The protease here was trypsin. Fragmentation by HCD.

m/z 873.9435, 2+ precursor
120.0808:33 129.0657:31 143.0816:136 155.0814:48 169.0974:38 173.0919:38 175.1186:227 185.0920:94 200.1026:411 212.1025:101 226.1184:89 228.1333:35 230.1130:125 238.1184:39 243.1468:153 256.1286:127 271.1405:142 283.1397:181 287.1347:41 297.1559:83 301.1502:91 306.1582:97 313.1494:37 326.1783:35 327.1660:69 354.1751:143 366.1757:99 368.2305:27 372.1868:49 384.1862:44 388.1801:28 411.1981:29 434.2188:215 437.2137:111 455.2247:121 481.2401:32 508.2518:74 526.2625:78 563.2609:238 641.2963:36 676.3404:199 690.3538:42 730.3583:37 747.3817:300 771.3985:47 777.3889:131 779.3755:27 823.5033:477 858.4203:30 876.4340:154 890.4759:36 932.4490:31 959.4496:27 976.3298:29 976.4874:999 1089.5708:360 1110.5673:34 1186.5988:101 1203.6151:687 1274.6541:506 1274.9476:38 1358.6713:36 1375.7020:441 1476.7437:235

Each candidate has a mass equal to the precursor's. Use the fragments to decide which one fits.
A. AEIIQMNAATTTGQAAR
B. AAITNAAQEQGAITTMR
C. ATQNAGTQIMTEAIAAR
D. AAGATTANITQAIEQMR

Answer D: AAGATTANITQAIEQMR. In terms of matched b and y ions, the counts are 1 for A, 4 for B, 3 for C and 17 for D.

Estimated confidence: 99%
Explained peaks:
  129.0657 int(AG)
  143.0816 b2
  155.0814 int(AT-H2O)
  173.0919 int(AT)
  175.1186 y1
  200.1026 b3
  212.1025 int(TQ-H2O)
  228.1333 int(NI)
  230.1130 int(TQ)
  243.1468 a4
  271.1405 b4
  283.1397 int(TQA-H2O)
  287.1347 int(TAN)
  301.1502 int(TQA)
  306.1582 y2
  354.1751 b5-H2O
  372.1868 b5
  388.1801 int(TTAN)
  434.2188 y3
  455.2247 b6-H2O
  526.2625 b7-H2O
  563.2609 y4
  676.3404 y5
  730.3583 y6-NH3
  747.3817 y6
  771.3985 b9
  858.4203 y7-NH3
  976.4874 y8
  1089.5708 y9
  1203.6151 y10
  1274.6541 y11
  1358.6713 y12-NH3
  1375.7020 y12
  1476.7437 y13